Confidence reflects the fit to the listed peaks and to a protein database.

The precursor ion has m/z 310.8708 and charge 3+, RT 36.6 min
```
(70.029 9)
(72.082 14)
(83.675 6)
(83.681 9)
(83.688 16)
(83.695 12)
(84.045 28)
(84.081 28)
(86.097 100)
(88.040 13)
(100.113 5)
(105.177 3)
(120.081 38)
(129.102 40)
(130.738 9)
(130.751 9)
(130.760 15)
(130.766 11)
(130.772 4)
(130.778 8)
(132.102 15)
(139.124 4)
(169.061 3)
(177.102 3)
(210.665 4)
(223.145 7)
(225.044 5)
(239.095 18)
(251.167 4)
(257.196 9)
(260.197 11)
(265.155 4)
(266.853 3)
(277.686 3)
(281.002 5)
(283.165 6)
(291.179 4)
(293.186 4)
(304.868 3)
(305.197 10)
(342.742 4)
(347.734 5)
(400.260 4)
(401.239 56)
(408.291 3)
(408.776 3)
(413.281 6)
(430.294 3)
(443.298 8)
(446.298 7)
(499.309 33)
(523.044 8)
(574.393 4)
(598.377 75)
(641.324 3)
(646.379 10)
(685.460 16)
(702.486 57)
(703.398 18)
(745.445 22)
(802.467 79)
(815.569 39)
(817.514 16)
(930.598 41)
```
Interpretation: DIKKSVKL
Certainty: 99%
Competing matches: -
Mods: none
Elemental formula: C42H79N11O12
Monoisotopic mass: 929.5910 Da
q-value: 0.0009
Taxon: Homo sapiens
Ions assigned: imm V at 72.082; imm K-NH3 at 84.081; imm L/I at 86.097; a1 at 88.040; y1 at 132.102; y2 at 260.197; prec-H2O^3 at 304.868; prec-NH3^3 at 305.197; y6-H2O^2 at 342.742; b7^2 at 400.260; y7^2 at 408.291; KKSV internal at 443.298; y4 at 446.298; y5 at 574.393; y6-NH3 at 685.460; y6 at 702.486; y7 at 815.569; prec at 930.598

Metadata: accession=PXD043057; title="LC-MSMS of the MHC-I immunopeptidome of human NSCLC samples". Material from Homo sapiens was analysed. Sample details: material: lung tumor tissue; clinical group: non-small cell lung carcinoma; extract: MHC class I immunoprecipitation (W6/32), eluted peptides. Data were acquired on peptides that had not been treated with a protease. Instrument for these spectra: orbitrap.